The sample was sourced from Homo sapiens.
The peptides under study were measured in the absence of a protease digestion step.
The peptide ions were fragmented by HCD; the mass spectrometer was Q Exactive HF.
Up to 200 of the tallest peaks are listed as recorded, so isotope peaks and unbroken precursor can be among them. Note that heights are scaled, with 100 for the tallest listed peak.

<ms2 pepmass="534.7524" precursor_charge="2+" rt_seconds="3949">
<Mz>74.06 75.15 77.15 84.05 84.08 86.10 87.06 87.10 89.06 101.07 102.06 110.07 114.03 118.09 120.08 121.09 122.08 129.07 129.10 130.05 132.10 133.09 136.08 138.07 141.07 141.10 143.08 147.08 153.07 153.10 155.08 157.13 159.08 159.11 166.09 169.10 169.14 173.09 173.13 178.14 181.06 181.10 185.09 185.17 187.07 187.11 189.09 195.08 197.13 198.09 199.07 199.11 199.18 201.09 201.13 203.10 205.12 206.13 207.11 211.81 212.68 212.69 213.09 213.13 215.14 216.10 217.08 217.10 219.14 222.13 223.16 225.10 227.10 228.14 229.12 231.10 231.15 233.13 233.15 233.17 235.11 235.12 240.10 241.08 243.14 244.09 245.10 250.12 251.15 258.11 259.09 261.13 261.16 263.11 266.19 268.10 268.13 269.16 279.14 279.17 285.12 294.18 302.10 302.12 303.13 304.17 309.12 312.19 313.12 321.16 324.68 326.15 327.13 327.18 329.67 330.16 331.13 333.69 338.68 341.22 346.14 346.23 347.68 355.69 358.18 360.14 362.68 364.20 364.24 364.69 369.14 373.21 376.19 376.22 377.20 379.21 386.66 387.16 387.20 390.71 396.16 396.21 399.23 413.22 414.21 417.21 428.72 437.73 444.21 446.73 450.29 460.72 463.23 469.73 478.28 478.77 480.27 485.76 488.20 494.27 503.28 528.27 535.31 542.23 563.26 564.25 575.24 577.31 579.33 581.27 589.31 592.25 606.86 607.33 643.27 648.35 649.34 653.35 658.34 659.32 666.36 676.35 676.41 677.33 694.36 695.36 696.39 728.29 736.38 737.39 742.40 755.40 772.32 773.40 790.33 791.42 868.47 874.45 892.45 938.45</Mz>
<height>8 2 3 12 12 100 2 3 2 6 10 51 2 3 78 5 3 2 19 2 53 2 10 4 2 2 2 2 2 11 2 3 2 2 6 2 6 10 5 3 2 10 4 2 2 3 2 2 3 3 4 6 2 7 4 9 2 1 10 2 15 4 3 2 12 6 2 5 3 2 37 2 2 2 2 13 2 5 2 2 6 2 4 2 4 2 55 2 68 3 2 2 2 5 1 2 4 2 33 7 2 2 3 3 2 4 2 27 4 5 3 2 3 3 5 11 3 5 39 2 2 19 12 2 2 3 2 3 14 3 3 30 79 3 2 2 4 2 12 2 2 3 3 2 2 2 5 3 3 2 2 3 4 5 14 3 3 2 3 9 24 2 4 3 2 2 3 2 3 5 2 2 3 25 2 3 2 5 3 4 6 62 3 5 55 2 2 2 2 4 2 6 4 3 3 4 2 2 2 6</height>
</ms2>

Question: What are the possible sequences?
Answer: TEEQSQSFL
Match probability: 0.99

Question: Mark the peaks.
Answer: y(1) +L 132.10; y(2) +F 279.17; y(4) +QS 494.27; b(2) +TE 231.10; b(3) +E 360.14; b(4) +Q 488.20; b(5) +S 575.24; b(7) +QS 790.33; y(2)-18 261.16; b(2)-18 213.09; b(7)-18 772.32; a(1) 74.06; a(2) 203.10; int. SQS-18 285.12; int. SQS 303.13; int. EEQ-18 369.14; int. EEQ 387.16; immonium E-18 84.05; immonium L/I 86.10; immonium Q 101.07; immonium E 102.06; immonium F 120.08; immonium L/I 13C 87.10; immonium F 13C 121.09
Another precursor seems to contribute: HLLNESPM(+15.99)L, charge 2, m/z 535.28; its peaks: b(2) 251.15; y(2) 279.14; b(3) 364.24; y(3) 376.19; y(4) 463.23; b(4) 478.28; b(5) 607.33; b(6) 694.36; b(7) 791.42; b(8) 938.45